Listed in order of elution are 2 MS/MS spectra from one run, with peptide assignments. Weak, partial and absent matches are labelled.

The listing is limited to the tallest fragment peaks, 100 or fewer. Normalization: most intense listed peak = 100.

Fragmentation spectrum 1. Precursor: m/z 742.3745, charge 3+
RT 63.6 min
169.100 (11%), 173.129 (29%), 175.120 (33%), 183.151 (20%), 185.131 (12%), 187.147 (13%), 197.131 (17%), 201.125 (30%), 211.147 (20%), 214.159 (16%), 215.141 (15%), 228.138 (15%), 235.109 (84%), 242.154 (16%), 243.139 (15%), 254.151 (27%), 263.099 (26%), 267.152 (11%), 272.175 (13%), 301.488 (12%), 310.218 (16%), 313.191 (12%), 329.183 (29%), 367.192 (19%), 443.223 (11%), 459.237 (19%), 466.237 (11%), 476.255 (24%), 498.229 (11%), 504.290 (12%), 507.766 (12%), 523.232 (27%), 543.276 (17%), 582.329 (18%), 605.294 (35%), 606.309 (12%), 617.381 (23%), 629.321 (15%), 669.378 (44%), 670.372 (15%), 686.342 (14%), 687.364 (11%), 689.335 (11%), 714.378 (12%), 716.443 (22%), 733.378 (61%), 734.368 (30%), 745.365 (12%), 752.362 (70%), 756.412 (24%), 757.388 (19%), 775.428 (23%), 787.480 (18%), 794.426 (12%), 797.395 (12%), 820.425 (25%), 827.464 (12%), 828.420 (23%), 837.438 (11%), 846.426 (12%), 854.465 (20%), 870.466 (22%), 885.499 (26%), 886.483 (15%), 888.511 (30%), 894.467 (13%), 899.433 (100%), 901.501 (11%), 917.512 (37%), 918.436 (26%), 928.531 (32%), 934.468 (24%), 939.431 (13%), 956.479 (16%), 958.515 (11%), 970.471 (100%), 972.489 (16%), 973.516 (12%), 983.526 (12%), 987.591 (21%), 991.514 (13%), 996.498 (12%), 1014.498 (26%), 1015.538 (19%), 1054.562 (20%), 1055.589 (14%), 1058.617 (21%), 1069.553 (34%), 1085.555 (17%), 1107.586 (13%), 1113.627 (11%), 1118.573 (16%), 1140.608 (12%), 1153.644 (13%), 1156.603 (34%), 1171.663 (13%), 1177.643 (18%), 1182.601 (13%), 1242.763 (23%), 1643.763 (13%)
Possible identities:
1. TVQPK[Formyl]PDYGAAVAFFEETAR, 90%
Molecular formula: C101H149N25O32
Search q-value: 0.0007
Precursor neutral mass: 2224.102 Da
Ion assignments:
- a2, 173.129
- y1, 175.120
- b2, 201.125
- int AAV, 242.154
- int AAVA, 313.191
- b3, 329.183
- y4, 476.255
- b10^2, 543.276
- b5, 582.329
- y5, 605.294
- y11^2, 606.309
- y6, 752.362
- y7, 899.433
- y8, 970.471
- b9, 1014.498

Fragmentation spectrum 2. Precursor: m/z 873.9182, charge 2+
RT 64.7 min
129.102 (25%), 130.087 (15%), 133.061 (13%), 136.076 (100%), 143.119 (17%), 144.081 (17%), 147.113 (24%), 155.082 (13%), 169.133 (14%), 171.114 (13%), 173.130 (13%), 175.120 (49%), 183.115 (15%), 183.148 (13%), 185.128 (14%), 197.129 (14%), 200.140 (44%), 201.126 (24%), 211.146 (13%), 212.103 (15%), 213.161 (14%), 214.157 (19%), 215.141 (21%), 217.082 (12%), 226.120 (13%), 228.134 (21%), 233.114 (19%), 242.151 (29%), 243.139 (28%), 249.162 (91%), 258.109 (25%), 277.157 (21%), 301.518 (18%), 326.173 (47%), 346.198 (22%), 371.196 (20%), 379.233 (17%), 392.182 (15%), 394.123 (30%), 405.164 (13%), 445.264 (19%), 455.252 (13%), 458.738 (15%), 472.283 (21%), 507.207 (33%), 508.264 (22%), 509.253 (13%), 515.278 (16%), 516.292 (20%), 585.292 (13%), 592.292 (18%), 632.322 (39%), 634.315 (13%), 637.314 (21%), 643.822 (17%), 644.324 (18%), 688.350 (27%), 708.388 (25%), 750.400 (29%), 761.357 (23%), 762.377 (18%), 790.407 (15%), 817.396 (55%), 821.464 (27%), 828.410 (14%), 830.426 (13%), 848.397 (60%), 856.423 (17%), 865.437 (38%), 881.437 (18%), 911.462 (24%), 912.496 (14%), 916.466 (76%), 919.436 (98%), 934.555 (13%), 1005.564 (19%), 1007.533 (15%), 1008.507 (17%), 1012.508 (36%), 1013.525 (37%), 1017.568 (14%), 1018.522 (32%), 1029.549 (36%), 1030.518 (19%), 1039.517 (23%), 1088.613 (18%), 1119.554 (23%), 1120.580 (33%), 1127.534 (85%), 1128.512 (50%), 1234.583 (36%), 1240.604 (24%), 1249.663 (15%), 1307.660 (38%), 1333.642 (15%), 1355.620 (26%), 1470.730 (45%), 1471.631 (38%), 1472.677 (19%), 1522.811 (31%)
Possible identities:
1. LYDDIDFDIE[Methyl]EFAK, 30%
2. LYDDIDFDIEE[Methyl]FAK, 30%
The peaks do not settle the modification site.
Precursor neutral mass: 1745.822 Da
Ion assignments (best match):
- y1-H2O, 129.102
- y1-NH3, 130.087
- immonium Y, 136.076
- y1, 147.113
- y2-H2O, 200.140
- y2-NH3, 201.126
- a2, 249.162
- b2, 277.157
- b3, 392.182
- int YDD, 394.123
- b4, 507.207
- y5, 637.314
- y6, 750.400
- y7-NH3, 848.397
- y7, 865.437
- y8, 1012.508
- y9, 1127.534
- y10, 1240.604
- y11, 1355.620

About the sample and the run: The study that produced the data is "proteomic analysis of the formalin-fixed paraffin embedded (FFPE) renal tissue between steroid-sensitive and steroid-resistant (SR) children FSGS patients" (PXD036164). In terms of species, the sample is from Homo sapiens. The sample: material: kidney biopsy, formalin-fixed paraffin-embedded; clinical group: focal segmental glomerulosclerosis (children). The proteins underwent trypsin digestion. MS instrument: Q Exactive HF | fragmentation: HCD.